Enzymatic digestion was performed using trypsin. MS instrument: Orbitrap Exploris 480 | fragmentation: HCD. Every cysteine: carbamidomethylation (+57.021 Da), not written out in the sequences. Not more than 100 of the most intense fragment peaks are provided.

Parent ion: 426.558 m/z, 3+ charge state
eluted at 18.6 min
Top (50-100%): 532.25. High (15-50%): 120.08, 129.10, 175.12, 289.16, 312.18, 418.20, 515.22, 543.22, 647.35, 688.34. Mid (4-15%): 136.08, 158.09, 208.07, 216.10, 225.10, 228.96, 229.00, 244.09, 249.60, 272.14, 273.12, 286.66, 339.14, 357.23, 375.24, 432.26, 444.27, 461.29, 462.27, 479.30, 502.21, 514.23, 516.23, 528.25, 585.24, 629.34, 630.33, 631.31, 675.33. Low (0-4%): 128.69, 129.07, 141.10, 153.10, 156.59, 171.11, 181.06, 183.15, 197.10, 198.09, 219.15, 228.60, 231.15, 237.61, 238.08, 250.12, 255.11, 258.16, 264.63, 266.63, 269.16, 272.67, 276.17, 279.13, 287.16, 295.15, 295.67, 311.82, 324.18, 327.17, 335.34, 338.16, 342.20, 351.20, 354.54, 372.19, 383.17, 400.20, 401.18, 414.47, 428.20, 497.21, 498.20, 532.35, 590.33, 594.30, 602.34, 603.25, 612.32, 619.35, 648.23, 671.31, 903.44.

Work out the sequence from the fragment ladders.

The precursor has m/z 426.558 and charge 3+, which gives a neutral mass of 1276.652 Da.

We read the y series from the C-terminus, starting from water plus a proton (19.018):
y1 175.12: +156.10 = R
y2 289.16: +114.04 = N
y3 418.20: +129.04 = E
y4 532.25: +114.05 = N
y5 631.31: +99.06 = V
y6 688.34: +57.03 = G
y8 903.44: +215.10 = possibly N + T, or Q + S
From the final y ion to the whole peptide (MH+): 374.22 = an unread stretch

From a start of one proton (1.007), the b ions read from the N-terminal end:
b2 276.17: +275.16 = possibly F + K
b3 375.24: +99.07 = V
b4 462.27: +87.03 = S
b5 590.33: +128.06 = Q
b6 647.35: +57.02 = G

The steps fix <275.16>VSQGVNENR, where a mass stands for residues that they leave open.

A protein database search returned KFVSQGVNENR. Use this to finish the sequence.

275.16 = KF (calculated 275.163)
Calculated mass 1276.652 Da; observed 1276.652 Da.

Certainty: 99%
Fragment assignments: 120.08 Imm-F, 158.09 y1-NH3, 175.12 y1, 198.09 internal SQ-H2O, 216.10 internal SQ, 244.09 internal NE, 255.11 internal SQG-H2O, 258.16 b2-H2O, 266.63 y4 2+, 272.14 y2-NH3, 273.12 internal SQG, 276.17 b2, 286.66 b5-H2O 2+, 289.16 y2, 295.67 b5 2+, 324.18 b6 2+, 357.23 b3-H2O, 372.19 internal VSQG, 375.24 b3, 400.20 y3-H2O, 401.18 y3-NH3, 418.20 y3, 444.27 b4-H2O, 462.27 b4, 514.23 y4-H2O, 515.22 y4-NH3, 532.25 y4, 590.33 b5, 619.35 a6, 629.34 b6-H2O, 630.33 b6-NH3, 631.31 y5, 647.35 b6, 671.31 y6-NH3, 688.34 y6, 903.44 y8